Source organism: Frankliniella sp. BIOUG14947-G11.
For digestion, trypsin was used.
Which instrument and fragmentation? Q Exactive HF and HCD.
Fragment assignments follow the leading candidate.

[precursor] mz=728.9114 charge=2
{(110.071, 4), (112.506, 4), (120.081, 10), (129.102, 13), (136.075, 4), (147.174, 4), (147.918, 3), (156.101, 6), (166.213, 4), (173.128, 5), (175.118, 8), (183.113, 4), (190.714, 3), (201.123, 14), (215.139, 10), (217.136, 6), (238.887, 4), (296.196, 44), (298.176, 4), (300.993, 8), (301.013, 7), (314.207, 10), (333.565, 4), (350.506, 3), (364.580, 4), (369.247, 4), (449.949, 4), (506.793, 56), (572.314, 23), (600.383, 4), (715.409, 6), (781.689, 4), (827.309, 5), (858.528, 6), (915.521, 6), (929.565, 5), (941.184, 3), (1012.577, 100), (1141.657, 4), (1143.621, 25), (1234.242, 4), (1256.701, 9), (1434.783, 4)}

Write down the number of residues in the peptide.
It has 12 residues.

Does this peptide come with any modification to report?
Modified: yes (lactylation on K6).

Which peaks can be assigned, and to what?
175.118	y1
600.383	y5
715.409	y6
915.521	y7
1012.577	y8
506.793	y8++
1143.621	y9
572.314	y9++
1256.701	y10
201.123	b2
314.207	b3
183.113	b2-H2O
296.196	b3-H2O
173.128	a2
215.139	internal TI
298.176	internal PK[+72.0211]

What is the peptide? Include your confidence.
1) VTIMPK[+72.0211]DIQLAR [high]

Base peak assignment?
m/z 1012.577 corresponds to y8, i.e. the last 8 residues (PKDIQLAR), charge 1+.

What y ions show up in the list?
y1, y5, y6, y7, y8, y9 and y10.

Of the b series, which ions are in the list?
b2 and b3.